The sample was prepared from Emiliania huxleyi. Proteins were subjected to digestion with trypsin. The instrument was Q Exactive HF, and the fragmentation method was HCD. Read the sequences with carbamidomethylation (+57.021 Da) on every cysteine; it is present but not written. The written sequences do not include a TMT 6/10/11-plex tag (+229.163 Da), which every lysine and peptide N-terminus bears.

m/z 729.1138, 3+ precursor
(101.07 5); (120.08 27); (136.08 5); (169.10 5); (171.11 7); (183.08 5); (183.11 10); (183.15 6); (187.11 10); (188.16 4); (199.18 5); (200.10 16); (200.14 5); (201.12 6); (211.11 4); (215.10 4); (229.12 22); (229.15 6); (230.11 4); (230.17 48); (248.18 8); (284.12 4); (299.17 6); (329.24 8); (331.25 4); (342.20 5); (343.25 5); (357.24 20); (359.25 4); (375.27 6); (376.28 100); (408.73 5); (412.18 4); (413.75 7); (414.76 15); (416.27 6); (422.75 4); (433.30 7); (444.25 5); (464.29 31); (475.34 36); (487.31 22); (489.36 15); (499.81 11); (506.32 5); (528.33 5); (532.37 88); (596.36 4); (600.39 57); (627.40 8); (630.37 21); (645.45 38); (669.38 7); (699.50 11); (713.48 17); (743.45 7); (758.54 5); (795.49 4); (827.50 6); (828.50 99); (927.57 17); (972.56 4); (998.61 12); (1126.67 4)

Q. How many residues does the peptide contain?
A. Residue count: 17.

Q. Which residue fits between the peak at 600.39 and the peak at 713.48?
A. The separation is 113.09, consistent with leucine or isoleucine (L/I) at residue mass 113.08.

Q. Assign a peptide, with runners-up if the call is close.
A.
1) VSALLDVAQVSDIIGVK (prob. 0.99)

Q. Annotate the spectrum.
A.
| m/z | ion |
|---|---|
| 101.07 | imm(Q) |
| 169.10 | internal VS-H2O |
| 171.11 | internal VA |
| 187.11 | internal VS |
| 200.10 | internal AQ |
| 201.12 | internal LD-CO |
| 215.10 | internal DV |
| 229.12 | internal LD |
| 230.17 | tag ion |
| 299.17 | internal VAQ |
| 329.24 | b1 |
| 342.20 | internal LLD |
| 359.25 | y1-NH3 |
| 376.28 | y1 |
| 416.27 | b2 |
| 475.34 | y2 |
| 487.31 | b3 |
| 532.37 | y3 |
| 600.39 | b4 |
| 645.45 | y4 |
| 713.48 | b5 |
| 758.54 | y5 |
| 828.50 | b6 |
| 927.57 | b7 |
| 998.61 | b8 |
| 1126.67 | b9 |

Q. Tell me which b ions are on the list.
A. b1, b2, b3, b4, b5, b6, b7, b8 and b9.